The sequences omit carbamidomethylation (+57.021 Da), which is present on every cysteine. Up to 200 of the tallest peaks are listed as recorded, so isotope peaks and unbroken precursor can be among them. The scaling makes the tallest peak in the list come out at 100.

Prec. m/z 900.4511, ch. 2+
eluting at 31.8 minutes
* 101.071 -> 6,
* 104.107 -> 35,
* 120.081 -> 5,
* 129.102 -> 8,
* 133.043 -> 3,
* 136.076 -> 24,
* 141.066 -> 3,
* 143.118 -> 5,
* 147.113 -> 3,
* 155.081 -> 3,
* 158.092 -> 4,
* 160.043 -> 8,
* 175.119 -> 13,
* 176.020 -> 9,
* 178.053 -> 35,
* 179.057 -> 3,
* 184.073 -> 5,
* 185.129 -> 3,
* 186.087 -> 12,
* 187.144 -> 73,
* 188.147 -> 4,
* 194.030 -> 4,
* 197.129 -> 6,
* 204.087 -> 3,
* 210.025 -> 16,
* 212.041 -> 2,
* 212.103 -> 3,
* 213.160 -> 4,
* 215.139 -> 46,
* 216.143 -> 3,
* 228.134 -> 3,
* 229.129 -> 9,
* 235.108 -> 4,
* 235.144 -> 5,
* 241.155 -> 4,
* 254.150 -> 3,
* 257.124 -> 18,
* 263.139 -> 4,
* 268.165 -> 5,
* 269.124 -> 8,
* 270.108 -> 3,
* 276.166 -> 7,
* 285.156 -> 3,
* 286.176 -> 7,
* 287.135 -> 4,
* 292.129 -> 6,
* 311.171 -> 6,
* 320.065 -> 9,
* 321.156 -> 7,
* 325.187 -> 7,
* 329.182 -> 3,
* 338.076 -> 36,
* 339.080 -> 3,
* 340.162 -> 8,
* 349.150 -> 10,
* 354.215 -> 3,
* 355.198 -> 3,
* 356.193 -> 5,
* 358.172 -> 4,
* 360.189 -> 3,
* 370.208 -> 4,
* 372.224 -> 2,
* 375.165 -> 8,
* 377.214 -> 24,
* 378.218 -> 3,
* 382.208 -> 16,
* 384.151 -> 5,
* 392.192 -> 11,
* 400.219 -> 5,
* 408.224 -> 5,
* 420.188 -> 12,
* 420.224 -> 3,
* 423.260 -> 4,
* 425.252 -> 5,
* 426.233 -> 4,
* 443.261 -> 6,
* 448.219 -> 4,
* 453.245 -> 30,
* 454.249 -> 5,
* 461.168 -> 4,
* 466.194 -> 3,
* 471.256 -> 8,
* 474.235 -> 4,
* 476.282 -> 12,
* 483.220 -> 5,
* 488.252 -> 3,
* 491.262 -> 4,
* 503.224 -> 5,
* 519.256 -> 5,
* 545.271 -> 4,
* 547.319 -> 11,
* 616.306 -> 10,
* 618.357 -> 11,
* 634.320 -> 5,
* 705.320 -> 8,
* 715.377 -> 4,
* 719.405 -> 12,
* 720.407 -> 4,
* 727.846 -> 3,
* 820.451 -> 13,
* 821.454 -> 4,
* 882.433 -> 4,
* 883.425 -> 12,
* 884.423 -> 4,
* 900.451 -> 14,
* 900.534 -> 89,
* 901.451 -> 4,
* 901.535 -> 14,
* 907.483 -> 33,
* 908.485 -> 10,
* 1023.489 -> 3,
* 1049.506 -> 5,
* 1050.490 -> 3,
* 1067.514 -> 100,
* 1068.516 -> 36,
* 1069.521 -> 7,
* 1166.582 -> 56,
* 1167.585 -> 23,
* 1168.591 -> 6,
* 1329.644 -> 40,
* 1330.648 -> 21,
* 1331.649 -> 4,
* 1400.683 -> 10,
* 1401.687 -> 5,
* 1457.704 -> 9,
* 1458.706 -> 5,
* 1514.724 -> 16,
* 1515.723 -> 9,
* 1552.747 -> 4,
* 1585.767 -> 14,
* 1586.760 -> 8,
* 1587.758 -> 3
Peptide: TLAGGAYVCSTTAAVTTR
Confidence: very high
Modified residues: only the fixed ones
Elemental formula: C75H126N22O27S
Precursor mass error: -0.4 ppm
Bond coverage: 16 of 17
Peaks accounted for:
133.043  Imm-C(cam)
136.076  Imm-Y
158.092  y1-17
175.119  y1
185.129  internal-LA
186.087  internal-AGG
187.144  a2
188.147  a2 isotope
197.129  b2-18
215.139  b2
216.143  b2 isotope
235.108  internal-AY
235.144  internal-YV-28
257.124  internal-AGGA
263.139  internal-YV
268.165  b3-18
276.166  y2
286.176  b3
292.129  internal-GAY
325.187  b4-18
349.150  internal-GGAY
360.189  y3-17
372.224  a5
377.214  y3
378.218  y3 isotope
382.208  b5-18
400.219  b5
443.261  a6
453.245  b6-18
454.249  b6-18 isotope
471.256  b6
476.282  y4
547.319  y5
616.306  b7-18
618.357  y6
634.320  b7
715.377  b8-18
719.405  y7
720.407  y7 isotope
820.451  y8
821.454  y8 isotope
900.451  precursor^2+
907.483  y9
908.485  y9 isotope
1049.506  y10-18
1050.490  y10-17
1067.514  y10
1068.516  y10 isotope
1069.521  y10 2nd isotope
1166.582  y11
1167.585  y11 isotope
1168.591  y11 2nd isotope
1329.644  y12
1330.648  y12 isotope
1331.649  y12 2nd isotope
1400.683  y13
1401.687  y13 isotope
1457.704  y14
1458.706  y14 isotope
1514.724  y15
1515.723  y15 isotope
1585.767  y16
1586.760  y16 isotope
1587.758  y16 2nd isotope

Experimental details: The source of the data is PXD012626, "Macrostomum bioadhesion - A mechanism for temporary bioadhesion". Taxonomy: Macrostomum lignano. Experimental condition: strain: DV1; material: adhesive footprints. Protease: trypsin. Tandem mass spectra were obtained on Q Exactive by means of HCD fragmentation.